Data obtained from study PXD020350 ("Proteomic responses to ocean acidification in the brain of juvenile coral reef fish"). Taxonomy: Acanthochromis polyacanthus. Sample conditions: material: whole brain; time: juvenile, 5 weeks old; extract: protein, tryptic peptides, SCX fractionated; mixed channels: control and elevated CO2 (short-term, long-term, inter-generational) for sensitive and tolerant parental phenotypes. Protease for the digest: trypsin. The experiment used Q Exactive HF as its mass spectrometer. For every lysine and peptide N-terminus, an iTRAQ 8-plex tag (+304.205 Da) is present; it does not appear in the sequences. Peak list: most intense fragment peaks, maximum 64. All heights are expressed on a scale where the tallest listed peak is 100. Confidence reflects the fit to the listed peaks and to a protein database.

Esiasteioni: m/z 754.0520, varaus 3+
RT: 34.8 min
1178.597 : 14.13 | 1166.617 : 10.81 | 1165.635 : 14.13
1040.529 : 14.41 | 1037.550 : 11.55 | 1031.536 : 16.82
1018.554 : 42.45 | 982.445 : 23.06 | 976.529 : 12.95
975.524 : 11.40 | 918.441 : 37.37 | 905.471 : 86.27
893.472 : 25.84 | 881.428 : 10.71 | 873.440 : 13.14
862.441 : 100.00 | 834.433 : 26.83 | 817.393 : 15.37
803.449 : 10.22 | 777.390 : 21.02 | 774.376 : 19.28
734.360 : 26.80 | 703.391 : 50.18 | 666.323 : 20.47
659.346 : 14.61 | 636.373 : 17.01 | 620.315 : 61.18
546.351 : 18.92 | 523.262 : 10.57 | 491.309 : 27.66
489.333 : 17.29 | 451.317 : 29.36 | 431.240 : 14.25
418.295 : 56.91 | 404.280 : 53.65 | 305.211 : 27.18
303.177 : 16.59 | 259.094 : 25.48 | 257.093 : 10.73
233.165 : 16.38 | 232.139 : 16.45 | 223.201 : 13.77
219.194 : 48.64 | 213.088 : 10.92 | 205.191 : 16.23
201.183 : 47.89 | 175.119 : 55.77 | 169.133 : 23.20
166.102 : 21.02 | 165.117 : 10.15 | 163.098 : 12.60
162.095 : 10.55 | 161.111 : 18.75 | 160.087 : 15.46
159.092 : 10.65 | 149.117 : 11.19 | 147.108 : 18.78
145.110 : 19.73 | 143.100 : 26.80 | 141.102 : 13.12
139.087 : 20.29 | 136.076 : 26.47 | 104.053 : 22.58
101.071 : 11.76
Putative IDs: {"VSPDMAIFITM[Oxidation]NPGYAGR": "firm"}
Chemical formula: C93[13C]7H158N25[15N]O29S2 | Mass error: +0.3 ppm | Share of listed intensity explained: 42% | Backbone bonds with an ion: 14 of 17 | Observed mass: 2259.134 Da | Order taken from the database: P3-D4, T10-M11, G14-Y15
Peak labels:
Imm-M 104.053
Imm-Y 136.076
y1 175.119
y2 232.139
y3 303.177
intact tag 305.211
b1 404.280
b2 491.309
y5 523.262
y6 620.315
b4 703.391
y7 734.360
y8-CH4SO 817.393
b5 834.433
b6 905.471
y9-CH4SO 918.441
y9 982.445
b7 1018.554
b8 1165.635
y11-CH4SO 1178.597
Likely co-fragmented peptide: LAM[Oxidation]QEFM[Oxidation]VLPVGAESFR [z=3] - b2 489.333, b3 636.373, y6 666.323, y8 862.441, b5 893.472, y9 975.524